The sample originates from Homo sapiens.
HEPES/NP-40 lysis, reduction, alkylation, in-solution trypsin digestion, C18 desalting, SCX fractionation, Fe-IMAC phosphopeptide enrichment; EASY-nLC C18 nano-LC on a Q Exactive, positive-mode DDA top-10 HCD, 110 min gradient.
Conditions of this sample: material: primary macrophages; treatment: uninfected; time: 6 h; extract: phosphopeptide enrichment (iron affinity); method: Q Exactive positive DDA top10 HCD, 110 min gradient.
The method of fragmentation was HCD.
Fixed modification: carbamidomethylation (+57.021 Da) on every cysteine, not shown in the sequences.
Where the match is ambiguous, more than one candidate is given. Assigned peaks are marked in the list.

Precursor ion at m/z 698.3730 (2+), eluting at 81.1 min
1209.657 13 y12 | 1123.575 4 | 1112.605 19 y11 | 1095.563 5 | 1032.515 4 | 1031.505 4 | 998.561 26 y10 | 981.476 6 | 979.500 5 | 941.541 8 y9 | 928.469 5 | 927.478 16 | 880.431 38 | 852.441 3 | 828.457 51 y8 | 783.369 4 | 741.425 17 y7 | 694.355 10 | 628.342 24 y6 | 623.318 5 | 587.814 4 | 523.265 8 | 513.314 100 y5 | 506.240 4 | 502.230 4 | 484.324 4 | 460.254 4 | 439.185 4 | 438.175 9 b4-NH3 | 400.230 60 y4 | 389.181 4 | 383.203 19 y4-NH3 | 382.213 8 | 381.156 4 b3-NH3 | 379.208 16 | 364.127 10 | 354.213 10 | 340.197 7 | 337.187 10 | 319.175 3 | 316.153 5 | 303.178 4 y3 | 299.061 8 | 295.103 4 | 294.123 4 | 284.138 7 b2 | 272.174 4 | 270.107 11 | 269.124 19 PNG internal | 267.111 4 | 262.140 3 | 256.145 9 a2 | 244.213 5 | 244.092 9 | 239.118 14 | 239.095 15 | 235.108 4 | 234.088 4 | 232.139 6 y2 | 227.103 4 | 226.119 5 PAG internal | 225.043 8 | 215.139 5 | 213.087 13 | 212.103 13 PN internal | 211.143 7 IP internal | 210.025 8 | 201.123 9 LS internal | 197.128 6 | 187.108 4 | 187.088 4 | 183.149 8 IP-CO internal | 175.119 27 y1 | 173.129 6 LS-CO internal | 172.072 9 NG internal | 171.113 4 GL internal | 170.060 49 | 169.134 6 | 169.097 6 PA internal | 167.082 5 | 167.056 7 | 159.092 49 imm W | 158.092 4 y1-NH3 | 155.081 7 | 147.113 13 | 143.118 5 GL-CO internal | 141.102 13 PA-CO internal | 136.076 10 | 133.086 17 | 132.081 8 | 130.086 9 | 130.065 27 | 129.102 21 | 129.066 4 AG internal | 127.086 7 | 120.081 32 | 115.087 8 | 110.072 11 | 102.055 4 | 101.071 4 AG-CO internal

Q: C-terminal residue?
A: That is arginine (R).

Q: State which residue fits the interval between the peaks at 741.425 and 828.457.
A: Observed difference: 87.032. Matching residue: serine (S). Residue mass: 87.032.

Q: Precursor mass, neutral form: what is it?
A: Mass (neutral) 1394.731 Da, computed as (m/z − 1.00728) × 2.

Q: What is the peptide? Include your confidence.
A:
1) WPNGLSLDIPAGR	0.99

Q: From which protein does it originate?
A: Prolow-density lipoprotein receptor-related protein 1 (LRP1, Q07954), residues 700 to 712.

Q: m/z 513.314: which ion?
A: m/z 513.314 = y5; the last 5 residues (IPAGR), charge 1+.